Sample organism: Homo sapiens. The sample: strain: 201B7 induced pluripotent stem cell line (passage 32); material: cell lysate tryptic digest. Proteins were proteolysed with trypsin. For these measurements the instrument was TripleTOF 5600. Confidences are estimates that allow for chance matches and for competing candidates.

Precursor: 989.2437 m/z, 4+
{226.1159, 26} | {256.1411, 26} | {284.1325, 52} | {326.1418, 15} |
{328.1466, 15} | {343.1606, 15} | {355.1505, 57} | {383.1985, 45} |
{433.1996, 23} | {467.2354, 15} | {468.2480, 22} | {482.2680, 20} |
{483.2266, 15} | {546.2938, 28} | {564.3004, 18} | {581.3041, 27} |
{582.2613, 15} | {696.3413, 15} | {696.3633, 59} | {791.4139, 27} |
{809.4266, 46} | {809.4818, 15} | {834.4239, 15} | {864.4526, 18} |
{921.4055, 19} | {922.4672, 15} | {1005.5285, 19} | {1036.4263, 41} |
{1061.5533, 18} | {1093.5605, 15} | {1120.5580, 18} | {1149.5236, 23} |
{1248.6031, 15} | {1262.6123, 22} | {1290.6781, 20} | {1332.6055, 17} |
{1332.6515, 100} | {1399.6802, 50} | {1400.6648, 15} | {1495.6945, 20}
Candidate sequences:
1. LDPQELLPWVVPNNQGIAQEEALHLIDEMDLNGDK - 90%
Formula: C174H273N45O58S; Monoisotopic mass: 3952.9517 Da; Error: -1.5 ppm; Cleavages seen: 10 of 34; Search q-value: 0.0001; Organism: Homo sapiens; Stretches of unproven order: L1-L6, P8-V11, P12-L23, E28-D30, N32-K35
Explained peaks: {"y4": 433.1996, "y12^3": 467.2354, "internal PQEL": 468.2480, "y5": 546.2938, "b6": 696.3633, "b7": 809.4266, "y8": 921.4055, "y9": 1036.4263, "y10": 1149.5236, "y11": 1262.6123, "y24^2": 1332.6515, "y12": 1399.6802, "y13-17": 1495.6945}